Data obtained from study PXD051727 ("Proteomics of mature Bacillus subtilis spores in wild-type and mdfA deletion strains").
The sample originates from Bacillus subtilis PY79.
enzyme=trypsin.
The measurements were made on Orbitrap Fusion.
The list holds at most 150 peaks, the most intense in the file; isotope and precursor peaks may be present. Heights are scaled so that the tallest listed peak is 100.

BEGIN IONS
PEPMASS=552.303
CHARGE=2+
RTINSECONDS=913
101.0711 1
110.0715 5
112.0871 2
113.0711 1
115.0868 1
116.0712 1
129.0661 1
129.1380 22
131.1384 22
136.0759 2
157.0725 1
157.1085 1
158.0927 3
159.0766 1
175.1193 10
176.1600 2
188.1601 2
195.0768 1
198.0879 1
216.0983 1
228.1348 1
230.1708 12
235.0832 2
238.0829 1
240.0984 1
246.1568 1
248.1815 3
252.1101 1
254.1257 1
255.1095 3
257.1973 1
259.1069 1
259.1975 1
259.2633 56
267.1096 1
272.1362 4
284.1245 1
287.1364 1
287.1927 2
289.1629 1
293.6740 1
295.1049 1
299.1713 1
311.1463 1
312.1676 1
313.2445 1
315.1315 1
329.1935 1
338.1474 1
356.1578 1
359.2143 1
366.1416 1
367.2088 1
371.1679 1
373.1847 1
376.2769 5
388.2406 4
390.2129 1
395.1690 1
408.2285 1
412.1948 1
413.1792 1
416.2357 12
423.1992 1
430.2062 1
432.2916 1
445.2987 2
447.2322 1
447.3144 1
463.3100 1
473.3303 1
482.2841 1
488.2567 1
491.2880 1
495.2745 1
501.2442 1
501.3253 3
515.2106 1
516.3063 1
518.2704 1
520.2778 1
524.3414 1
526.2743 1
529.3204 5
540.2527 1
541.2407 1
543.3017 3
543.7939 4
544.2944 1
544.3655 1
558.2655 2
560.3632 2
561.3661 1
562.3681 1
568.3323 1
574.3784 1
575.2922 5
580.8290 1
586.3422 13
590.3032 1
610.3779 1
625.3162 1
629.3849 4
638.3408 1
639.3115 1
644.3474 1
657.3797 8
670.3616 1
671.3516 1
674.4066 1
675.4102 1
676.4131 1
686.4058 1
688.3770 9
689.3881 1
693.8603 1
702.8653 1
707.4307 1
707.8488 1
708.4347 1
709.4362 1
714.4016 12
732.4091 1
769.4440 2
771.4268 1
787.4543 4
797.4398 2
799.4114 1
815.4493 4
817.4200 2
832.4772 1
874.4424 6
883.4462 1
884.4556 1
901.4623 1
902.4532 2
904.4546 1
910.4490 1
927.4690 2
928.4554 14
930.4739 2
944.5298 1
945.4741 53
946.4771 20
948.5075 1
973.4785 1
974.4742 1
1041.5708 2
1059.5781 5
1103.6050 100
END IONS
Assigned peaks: 175.12 (y1); 289.16 (y2); 390.21 (y3); 447.23 (y4); 518.27 (y5); 575.29 (y6); 688.38 (y7); 817.42 (y8); 287.19 (b1); 416.24 (b2); 529.32 (b3); 586.34 (b4); 657.38 (b5); 714.40 (b6); 815.45 (b7); 157.11 (y1-18); 158.09 (y1-17); 272.14 (y2-17); 373.18 (y3-17); 430.21 (y4-17); 501.24 (y5-17); 558.27 (y6-17); 670.36 (y7-18); 671.35 (y7-17); 799.41 (y8-18); 568.33 (b4-18); 797.44 (b7-18); 259.20 (a1); 388.24 (a2); 501.33 (a3); 629.38 (a5); 686.41 (a6); 787.45 (a7); 543.30 (precursor-18^2); 543.79 (precursor-17^2); 1103.61 (precursor); 287.14 (int GAGT); 299.17 (int IGAG); 112.09 (immonium R-17); 230.17 (intact tag); 129.14 (reporter); 131.14 (reporter); 544.29 (precursor-17^2 13C)
Leading candidate: (tmt)-GEIGAGTNR
Match confidence: secure, 99%
Molecular formula: C42[13C]4H79N14[15N]O16
Share of listed intensity explained: 53%
Bond coverage: 8 of 8
Neutral mass: 1102.591 Da